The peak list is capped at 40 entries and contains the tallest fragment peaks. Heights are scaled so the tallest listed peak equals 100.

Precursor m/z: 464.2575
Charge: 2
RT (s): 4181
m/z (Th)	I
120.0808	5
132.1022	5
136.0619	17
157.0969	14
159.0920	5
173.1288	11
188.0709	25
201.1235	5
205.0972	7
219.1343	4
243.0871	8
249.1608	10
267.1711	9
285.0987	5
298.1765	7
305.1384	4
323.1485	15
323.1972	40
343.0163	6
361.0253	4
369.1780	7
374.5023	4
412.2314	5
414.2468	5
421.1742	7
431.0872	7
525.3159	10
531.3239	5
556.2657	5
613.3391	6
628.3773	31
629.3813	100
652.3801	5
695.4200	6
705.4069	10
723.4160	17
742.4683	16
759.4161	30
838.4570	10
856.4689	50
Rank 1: APSRLPTW
Chance of being right: 99%
Chemical formula: C43H66N12O11 | Monoisotopic mass: 926.4974 Da | Protein: Period circadian protein homolog 1 (PER1, O15534) | Protein positions: 271-278 | Protein's organism: Homo sapiens | Residues whose order the peaks leave open: S3-R4, P6-T7
Explained peaks:
* 159.0920 = Imm-W
* 205.0972 = y1
* 412.2314 = b4
* 525.3159 = b5
* 652.3801 = int(PSRLPT)
* 695.4200 = a7
* 705.4069 = b7-18
* 723.4160 = b7
* 759.4161 = y6
* 838.4570 = y7-18
* 856.4689 = y7

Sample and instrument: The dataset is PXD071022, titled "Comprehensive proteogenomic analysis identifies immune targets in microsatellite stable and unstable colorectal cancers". Sampled organism(s): Homo sapiens. Sample conditions: material: primary tumor tissue (colon); clinical group: gastrointestinal stromal tumor; extract: HLA class I peptides (W6/32 immunoprecipitation). The analysis was done without digesting the sample with a protease. The instrument was Orbitrap Ascend.